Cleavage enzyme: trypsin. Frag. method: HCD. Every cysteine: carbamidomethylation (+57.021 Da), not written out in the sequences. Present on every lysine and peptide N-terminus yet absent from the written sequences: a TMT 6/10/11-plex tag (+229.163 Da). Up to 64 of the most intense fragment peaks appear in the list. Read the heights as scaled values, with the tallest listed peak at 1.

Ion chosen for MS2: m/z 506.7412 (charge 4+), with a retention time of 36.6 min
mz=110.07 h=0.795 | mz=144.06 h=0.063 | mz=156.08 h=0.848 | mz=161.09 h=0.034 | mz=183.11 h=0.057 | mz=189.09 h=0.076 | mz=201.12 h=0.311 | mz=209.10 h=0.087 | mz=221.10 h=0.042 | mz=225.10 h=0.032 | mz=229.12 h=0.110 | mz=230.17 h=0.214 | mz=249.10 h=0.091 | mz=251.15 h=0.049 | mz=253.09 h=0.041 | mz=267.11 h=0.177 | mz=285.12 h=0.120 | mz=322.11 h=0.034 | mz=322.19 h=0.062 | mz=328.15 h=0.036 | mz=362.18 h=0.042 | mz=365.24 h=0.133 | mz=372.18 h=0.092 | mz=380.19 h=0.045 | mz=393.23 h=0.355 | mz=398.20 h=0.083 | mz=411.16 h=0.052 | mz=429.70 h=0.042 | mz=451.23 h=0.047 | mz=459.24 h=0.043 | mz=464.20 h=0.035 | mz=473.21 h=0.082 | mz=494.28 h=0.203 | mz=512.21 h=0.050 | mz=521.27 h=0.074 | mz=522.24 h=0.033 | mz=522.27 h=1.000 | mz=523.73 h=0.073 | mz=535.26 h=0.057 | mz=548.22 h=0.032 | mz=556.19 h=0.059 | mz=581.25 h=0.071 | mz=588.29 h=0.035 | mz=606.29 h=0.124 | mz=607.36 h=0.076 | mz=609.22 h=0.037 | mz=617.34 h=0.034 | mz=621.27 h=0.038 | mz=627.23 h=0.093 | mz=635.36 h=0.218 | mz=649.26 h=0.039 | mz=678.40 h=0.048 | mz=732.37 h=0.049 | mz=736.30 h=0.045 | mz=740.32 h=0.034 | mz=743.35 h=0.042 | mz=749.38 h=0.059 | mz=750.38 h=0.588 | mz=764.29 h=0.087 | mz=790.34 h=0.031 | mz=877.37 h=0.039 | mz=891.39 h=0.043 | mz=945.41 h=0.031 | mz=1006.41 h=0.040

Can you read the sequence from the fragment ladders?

The precursor's neutral mass is 2022.936 Da, given m/z 506.7412 and charge 4+.

y series read C-terminus first; origin at water plus a proton (19.018):
y1 156.08: +137.06 = H
y2 285.12: +129.04 = E
y3 398.20: +113.08 = L/I
y4 535.26: +137.06 = H
y5 606.29: +71.03 = A
y6 743.35: +137.06 = H
y8 945.41: +202.06 = a gap that could be A + M, or D + S
From the final y ion to the whole peptide (MH+): 1078.53 = a gap (residues unknown)

b series read N-terminus first; origin at a proton (1.007):
b1 393.23: +392.22 = Y with the terminal +229.16
b2 522.27: +129.04 = E
b3 635.36: +113.09 = L/I
b4 750.38: +115.02 = D

The complement of y 945.41 lies 329.16 from b 750.38: a gap (residues unknown)

So far the sequence reads YELD<329.16><202.06>HAHLEH, with masses in place of the unread parts. L is written for L/I.

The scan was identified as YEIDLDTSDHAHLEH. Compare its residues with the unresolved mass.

The gap of 329.16 is LDT, calculated 329.159.
The gap of 202.06 is SD, calculated 202.059.
The peptide's calculated mass is 2022.949 Da.

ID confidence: 99%
Identified fragments: 156.08 -> y1; 285.12 -> y2; 398.20 -> y3; 535.26 -> y4; 606.29 -> y5; 743.35 -> y6; 372.18 -> y6²⁺; 429.70 -> y7²⁺; 945.41 -> y8; 473.21 -> y8²⁺; 523.73 -> y9²⁺; 581.25 -> y10²⁺; 393.23 -> b1; 522.27 -> b2; 635.36 -> b3; 750.38 -> b4; 267.11 -> y2-H2O; 380.19 -> y3-H2O; 588.29 -> y5-H2O; 464.20 -> y8-H2O²⁺; 617.34 -> b3-H2O; 732.37 -> b4-H2O; 365.24 -> a1; 494.28 -> a2; 607.36 -> a3; 161.09 -> internal TS-CO; 189.09 -> internal TS; 201.12 -> internal ID-CO; 209.10 -> internal HA; 225.10 -> internal DH-CO; 229.12 -> internal ID; 251.15 -> internal HL; 253.09 -> internal DH; 322.19 -> internal AHL; 411.16 -> internal SDHA; 451.23 -> internal AHLE; 459.24 -> internal HAHL; 110.07 -> immonium H; 230.17 -> tag ion